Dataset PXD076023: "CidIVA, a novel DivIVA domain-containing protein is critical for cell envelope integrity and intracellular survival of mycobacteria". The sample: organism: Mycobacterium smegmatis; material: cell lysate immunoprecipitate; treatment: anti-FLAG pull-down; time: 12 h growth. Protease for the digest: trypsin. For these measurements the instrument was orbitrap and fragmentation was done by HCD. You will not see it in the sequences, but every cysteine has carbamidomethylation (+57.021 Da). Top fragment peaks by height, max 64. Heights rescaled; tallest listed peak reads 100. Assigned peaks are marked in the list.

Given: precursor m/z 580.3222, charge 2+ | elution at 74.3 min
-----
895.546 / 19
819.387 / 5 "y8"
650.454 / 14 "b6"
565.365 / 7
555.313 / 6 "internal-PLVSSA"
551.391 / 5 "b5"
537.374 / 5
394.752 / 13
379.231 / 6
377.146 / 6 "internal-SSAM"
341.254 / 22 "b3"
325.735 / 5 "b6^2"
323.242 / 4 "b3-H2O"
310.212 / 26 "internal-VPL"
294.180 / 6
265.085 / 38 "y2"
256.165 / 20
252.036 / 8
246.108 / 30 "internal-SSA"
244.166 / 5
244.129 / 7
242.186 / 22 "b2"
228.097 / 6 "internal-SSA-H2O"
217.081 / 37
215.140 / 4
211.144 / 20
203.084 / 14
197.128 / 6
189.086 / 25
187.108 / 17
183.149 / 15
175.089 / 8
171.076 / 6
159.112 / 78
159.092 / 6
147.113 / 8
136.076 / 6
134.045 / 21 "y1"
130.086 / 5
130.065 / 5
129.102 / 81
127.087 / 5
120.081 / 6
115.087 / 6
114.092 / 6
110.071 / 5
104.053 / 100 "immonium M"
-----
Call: LKVPLVSSAMD
Chance of being right: 0.99
Molecular formula: C51H90N12O16S
Calculated mass: 1158.6318 Da
Error: -1.7 ppm
Matched intensity: 40%
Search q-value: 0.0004
Neutral mass: 1158.630 Da
Cleavage: one end was not made by the enzyme
Order taken from the database: L1-K2, P4-L5, S7-A9